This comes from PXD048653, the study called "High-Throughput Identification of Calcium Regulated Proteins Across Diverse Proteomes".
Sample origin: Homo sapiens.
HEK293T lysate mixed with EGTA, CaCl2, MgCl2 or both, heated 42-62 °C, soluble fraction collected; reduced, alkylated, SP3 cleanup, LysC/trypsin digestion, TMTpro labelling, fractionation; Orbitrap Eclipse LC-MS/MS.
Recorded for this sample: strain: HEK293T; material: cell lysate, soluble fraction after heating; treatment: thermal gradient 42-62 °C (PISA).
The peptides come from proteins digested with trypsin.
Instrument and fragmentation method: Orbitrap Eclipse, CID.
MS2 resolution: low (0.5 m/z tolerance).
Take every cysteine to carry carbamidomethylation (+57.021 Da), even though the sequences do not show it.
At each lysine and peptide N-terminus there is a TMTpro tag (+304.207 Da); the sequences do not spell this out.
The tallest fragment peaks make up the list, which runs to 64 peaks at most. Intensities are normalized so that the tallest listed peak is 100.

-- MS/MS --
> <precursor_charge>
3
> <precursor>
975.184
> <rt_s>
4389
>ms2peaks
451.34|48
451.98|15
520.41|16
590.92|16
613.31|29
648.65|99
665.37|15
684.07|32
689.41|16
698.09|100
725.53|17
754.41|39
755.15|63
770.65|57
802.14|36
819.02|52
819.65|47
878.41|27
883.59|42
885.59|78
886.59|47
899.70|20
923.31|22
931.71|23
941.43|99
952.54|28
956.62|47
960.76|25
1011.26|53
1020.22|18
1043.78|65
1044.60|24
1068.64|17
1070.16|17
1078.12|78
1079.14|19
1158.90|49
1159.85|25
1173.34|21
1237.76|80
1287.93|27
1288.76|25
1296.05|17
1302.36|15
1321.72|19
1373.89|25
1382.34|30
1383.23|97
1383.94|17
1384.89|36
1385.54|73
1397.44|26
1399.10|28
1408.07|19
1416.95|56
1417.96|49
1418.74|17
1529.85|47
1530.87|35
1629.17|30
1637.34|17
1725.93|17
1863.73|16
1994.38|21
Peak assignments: 451.34 is y1, 770.65 is y3, 885.59 is y4, 956.62 is y5, 1043.78 is y6, 1158.90 is y7, 1287.93 is y8, 1416.95 is y9, 1529.85 is y10, 1629.17 is y11, 613.31 is b5(2+), 1296.05 is b6, 648.65 is b6(2+), 698.09 is b7(2+), 754.41 is b8(2+), 819.02 is b9(2+), 883.59 is b10(2+), 941.43 is b11(2+), 1020.22 is b13(2+), 1011.26 is b13-H2O(2+), 1068.64 is b14-H2O(2+), 886.59 is y4 M+1, 1044.60 is y6 M+1, 1159.85 is y7 M+1, 1288.76 is y8 M+1, 1417.96 is y9 M+1, 1530.87 is y10 M+1
Best hit: KQEETAVLEEDSADW(kyn)EK
Match probability: 85%
Modifications: oxidation to kynurenine on W15
Explained intensity: 54%
Bond coverage: 11 of 16
Protein match: Synapse-associated protein 1 (SYAP1, Q96A49)
Position in protein: 302-318
Precursor neutral mass: 2922.530 Da